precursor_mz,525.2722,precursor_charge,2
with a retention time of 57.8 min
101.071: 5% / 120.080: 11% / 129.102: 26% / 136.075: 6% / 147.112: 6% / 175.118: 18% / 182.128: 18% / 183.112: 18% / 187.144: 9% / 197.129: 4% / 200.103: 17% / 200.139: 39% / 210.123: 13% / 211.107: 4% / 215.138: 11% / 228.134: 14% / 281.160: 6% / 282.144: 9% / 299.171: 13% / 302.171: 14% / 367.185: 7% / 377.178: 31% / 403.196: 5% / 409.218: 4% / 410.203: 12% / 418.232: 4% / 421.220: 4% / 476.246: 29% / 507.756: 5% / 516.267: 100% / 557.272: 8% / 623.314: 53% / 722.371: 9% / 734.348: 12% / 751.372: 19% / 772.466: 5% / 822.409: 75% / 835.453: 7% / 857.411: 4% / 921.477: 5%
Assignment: QVAQFVSDR
Est. probability: 0.99
Lower-ranked matches: n/a
Mods: none | Intensity explained: 78% | Cleavages seen: 7 of 8 | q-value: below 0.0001 | Measured neutral mass: 1048.530 Da
Assignments:
m/z 175.12: y_1
m/z 377.18: y_3
m/z 476.25: y_4
m/z 623.31: y_5
m/z 751.37: y_6
m/z 822.41: y_7
m/z 921.48: y_8
m/z 228.13: b_2
m/z 299.17: b_3
m/z 734.35: y_6-NH3
m/z 367.19: y_6-H2O++
m/z 403.20: y_7-NH3++
m/z 210.12: b_2-H2O
m/z 211.11: b_2-NH3
m/z 281.16: b_3-H2O
m/z 282.14: b_3-NH3
m/z 409.22: b_4-H2O
m/z 410.20: b_4-NH3
m/z 557.27: b_5-NH3
m/z 857.41: b_8-H2O
m/z 101.07: a_1
m/z 200.14: a_2
m/z 516.27: p-H2O++
m/z 200.10: int. AQ
m/z 120.08: immonium F

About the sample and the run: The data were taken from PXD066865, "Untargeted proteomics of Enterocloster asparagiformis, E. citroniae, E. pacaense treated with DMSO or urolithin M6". Sample details: material: cell lysate; treatment: vehicle (DMSO); time: 4 h. The peptides result from digestion with trypsin. Mass spectrometer used: Orbitrap Fusion.